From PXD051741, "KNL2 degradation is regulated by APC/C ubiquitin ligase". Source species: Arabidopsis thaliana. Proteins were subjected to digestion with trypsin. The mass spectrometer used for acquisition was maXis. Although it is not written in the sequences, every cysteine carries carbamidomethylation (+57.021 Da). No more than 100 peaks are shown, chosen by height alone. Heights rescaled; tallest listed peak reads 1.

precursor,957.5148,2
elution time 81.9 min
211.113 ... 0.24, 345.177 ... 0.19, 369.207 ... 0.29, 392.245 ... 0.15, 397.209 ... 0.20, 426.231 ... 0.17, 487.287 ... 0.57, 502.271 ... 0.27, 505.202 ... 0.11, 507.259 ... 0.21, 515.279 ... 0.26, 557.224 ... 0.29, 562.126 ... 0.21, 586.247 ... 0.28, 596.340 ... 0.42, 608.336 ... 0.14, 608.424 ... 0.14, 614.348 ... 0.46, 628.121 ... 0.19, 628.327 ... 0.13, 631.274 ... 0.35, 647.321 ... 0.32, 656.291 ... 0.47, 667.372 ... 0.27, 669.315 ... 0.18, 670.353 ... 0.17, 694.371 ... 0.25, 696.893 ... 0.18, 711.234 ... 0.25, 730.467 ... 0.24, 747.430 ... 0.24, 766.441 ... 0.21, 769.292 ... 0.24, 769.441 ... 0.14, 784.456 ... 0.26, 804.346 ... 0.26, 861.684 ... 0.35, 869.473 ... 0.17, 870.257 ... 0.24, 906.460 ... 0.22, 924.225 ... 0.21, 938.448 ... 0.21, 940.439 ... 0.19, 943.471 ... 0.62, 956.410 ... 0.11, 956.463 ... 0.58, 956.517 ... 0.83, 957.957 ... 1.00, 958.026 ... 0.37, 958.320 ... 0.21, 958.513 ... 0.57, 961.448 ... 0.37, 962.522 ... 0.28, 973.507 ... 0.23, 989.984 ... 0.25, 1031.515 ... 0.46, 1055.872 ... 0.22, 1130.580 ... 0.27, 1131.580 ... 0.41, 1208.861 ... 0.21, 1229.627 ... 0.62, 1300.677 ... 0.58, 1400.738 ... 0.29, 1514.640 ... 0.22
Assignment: IGASSVVAVVSSLISM(ox)YSK 90%
Chemical formula: C84H144N20O28S | Theoretical neutral mass: 1913.0180 Da | Bonds covered: 7 of 18 | Precursor neutral mass: 1913.015 Da | Order not fixed by the main ion series: I1-V6, S11-I14, S15-M16, Y17-K19
Explained peaks:
- 345.18: internal-ASSV
- 397.21: y3
- 487.29: a6
- 507.26: y9-H2O 2+
- 515.28: b6
- 596.34: b7-H2O
- 614.35: b7
- 631.27: y5
- 667.37: b8-H2O
- 766.44: b9-H2O
- 784.46: b9
- 1031.52: y9
- 1130.58: y10
- 1229.63: y11
- 1300.68: y12